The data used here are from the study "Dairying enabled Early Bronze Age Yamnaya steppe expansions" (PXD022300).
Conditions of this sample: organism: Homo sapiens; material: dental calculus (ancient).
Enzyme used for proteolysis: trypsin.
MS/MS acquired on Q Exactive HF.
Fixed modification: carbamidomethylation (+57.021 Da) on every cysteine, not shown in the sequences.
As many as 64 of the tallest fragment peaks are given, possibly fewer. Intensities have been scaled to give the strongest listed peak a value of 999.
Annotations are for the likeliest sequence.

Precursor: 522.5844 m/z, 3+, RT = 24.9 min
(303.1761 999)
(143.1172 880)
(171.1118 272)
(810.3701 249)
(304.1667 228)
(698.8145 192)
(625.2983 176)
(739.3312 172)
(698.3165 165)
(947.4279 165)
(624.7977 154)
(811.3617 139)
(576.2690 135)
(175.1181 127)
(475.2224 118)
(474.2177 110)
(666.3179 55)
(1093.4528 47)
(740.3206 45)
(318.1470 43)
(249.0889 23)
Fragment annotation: 175.12 = y1 +R, 303.18 = y2 +Q, 475.22 = y4 +GD, 576.27 = y5 +T, 739.33 = y6 +Y, 810.37 = y7 +A, 947.43 = y8 +H, 474.22 = y8++, 624.80 = y11++ +TTV, 698.32 = y12++ +M[+15.9949], 171.11 = b2 +GL, 318.15 = b3 +M[+15.9949], 666.32 = y12-CH4SO++, 143.12 = a2, 249.09 = int. M[+15.9949]T, 625.30 = y11++ isotope, 698.81 = y12++ isotope
Candidates, best first:
  GLM[+15.9949]TTVHAYTGDQR	high, 99%
PTMs: oxidation on M3
Monoisotopic mass: 1564.7304 Da
Mass error: +0.6 ppm
Matched intensity: 90%
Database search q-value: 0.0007
Measured neutral mass: 1564.731 Da
Residues whose order the peaks leave open: G1-L2, T4-V6, G11-D12